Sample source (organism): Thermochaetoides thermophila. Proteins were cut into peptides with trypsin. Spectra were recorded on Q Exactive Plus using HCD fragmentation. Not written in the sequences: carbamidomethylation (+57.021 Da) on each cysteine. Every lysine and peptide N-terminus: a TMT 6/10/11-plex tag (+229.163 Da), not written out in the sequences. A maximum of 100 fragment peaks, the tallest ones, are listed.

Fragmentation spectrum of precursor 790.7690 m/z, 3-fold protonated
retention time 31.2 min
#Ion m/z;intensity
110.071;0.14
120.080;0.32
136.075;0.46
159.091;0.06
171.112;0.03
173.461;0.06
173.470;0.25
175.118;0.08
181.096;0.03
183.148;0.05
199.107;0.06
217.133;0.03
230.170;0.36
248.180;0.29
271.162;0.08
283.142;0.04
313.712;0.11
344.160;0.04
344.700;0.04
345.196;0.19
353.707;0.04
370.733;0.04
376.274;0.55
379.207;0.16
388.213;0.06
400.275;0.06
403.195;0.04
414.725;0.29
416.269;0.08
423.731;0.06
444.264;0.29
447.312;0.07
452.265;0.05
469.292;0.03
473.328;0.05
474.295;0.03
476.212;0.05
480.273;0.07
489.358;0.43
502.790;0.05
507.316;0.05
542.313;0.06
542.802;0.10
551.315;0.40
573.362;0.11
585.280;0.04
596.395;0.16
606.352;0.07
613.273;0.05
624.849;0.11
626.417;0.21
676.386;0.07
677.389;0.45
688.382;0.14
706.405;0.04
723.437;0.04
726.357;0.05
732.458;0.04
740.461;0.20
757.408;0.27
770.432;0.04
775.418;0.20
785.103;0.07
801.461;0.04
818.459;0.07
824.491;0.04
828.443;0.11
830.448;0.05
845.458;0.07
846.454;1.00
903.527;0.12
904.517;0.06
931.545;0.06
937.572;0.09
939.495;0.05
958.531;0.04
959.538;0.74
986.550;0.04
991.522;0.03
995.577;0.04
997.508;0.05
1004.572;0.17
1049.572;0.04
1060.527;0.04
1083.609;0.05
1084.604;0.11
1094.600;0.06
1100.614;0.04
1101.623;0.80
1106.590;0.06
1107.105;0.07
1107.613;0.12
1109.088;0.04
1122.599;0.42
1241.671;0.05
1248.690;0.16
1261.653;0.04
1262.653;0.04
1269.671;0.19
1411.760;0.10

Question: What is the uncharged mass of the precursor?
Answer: 2369.285 Da = 3 × (m/z − 1.00728).

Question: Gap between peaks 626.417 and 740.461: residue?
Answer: They sit 114.044 apart, and that matches asparagine (N) (residue mass 114.043).

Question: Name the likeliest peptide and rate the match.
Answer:
* DVPFSAIYFPTYNHLK: almost certain, 99%

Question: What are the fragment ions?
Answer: H immonium (110.071); F immonium (120.080); Y immonium (136.075); internal-PT-CO (171.112); internal-PT-H2O (181.096); internal-PT (199.107); tag ion (230.170); y3 2+ (313.712); b1 (345.196); y4 2+ (370.733); y1 (376.274); internal-PFSA (403.195); a2 (416.269); b2 (444.264); y5 2+ (452.265); internal-PTYN (476.212); y2 (489.358); y6 2+ (502.790); y7-H2O 2+ (542.313); y7-NH3 2+ (542.802); y7 2+ (551.315); internal-PTYNH (613.273); y8 2+ (624.849); y3 (626.417); b4 (688.382); y4-NH3 (723.437); internal-PTYNHL (726.357); y4 (740.461); b5-H2O (757.408); b5 (775.418); a6 (818.459); b6-H2O (828.443); b6 (846.454); y5 (903.527); a7 (931.545); b7 (959.538); y6 (1004.572); y7-H2O (1083.609); y7-NH3 (1084.604); a8 (1094.600); y7 (1101.623); b8 (1122.599); a9 (1241.671); y8 (1248.690); b9 (1269.671); y9 (1411.760)

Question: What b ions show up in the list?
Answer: b1, b2, b4, b5, b6, b7, b8 and b9.

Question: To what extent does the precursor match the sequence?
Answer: The theoretical value, m/z 790.7681, yields a relative error of +1.1 ppm.

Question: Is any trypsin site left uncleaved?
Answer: None present.